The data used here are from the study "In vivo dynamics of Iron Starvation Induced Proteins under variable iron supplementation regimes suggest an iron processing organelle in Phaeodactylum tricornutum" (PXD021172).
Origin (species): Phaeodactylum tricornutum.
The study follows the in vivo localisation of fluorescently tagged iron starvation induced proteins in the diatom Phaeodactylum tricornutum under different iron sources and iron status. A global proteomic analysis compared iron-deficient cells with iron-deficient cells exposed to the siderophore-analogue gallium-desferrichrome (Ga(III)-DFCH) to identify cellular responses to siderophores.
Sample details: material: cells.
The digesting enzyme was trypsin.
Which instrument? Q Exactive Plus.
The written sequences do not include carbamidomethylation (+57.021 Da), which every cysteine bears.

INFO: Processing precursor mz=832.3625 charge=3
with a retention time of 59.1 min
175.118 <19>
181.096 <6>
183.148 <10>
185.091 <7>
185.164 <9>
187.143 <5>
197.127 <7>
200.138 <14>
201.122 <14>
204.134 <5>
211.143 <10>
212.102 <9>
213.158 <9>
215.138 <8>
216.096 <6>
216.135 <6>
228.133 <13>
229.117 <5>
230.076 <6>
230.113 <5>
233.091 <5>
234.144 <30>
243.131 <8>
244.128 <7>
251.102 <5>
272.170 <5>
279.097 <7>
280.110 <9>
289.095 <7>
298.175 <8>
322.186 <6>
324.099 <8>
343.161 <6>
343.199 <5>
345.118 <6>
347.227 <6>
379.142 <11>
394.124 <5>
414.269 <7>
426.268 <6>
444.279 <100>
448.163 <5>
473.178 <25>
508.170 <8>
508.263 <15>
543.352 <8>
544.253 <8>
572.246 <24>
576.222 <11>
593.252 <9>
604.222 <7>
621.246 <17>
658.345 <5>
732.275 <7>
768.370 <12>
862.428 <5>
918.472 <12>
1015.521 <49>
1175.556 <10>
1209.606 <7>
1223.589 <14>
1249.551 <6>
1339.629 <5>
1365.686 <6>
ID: YDDNIYCFASACPSCQVPLSK [99%]
Modified residues: only the fixed ones
Monoisotopic mass: 2494.0603 Da
Intensity explained: 68%
Protein's organism: Phaeodactylum tricornutum
Observed mass: 2494.066 Da
Order not shown by the fragments: Y1-D2, Y6-A11, S14-Q16, S20-K21
Ions assigned:
175.118 <19> "unknown"
181.096 <6> "unknown"
183.148 <10> "internal-PL-CO"
185.091 <7> "internal-PS"
185.164 <9> "unknown"
187.143 <5> "unknown"
197.127 <7> "internal-VP"
200.138 <14> "internal-NI-CO"
201.122 <14> "internal-LS"
204.134 <5> "unknown"
211.143 <10> "internal-PL"
212.102 <9> "internal-ASA-H2O"
213.158 <9> "unknown"
215.138 <8> "unknown"
216.096 <6> "unknown"
216.135 <6> "y2-H2O"
228.133 <13> "internal-NI"
229.117 <5> "unknown"
230.076 <6> "internal-DN"
230.113 <5> "internal-ASA"
233.091 <5> "unknown"
234.144 <30> "y2"
243.131 <8> "unknown"
244.128 <7> "unknown"
251.102 <5> "a2"
272.170 <5> "unknown"
279.097 <7> "b2"
280.110 <9> "unknown"
289.095 <7> "internal-CQ"
298.175 <8> "internal-PLS"
322.186 <6> "unknown"
324.099 <8> "internal-YC"
343.161 <6> "internal-DNI"
343.199 <5> "unknown"
345.118 <6> "unknown"
347.227 <6> "y3"
379.142 <11> "internal-CFA"
394.124 <5> "b3"
414.269 <7> "unknown"
426.268 <6> "y4-H2O"
444.279 <100> "y4"
448.163 <5> "unknown"
473.178 <25> "internal-PSCQ"
508.170 <8> "b4"
508.263 <15> "y9++"
543.352 <8> "y5"
544.253 <8> "unknown"
572.246 <24> "internal-PSCQV"
576.222 <11> "unknown"
593.252 <9> "a5"
604.222 <7> "b5-NH3"
621.246 <17> "b5"
658.345 <5> "unknown"
732.275 <7> "unknown"
768.370 <12> "unknown"
862.428 <5> "unknown"
918.472 <12> "y8"
1015.521 <49> "y9"
1175.556 <10> "y10"
1209.606 <7> "unknown"
1223.589 <14> "unknown"
1249.551 <6> "unknown"
1339.629 <5> "unknown"
1365.686 <6> "unknown"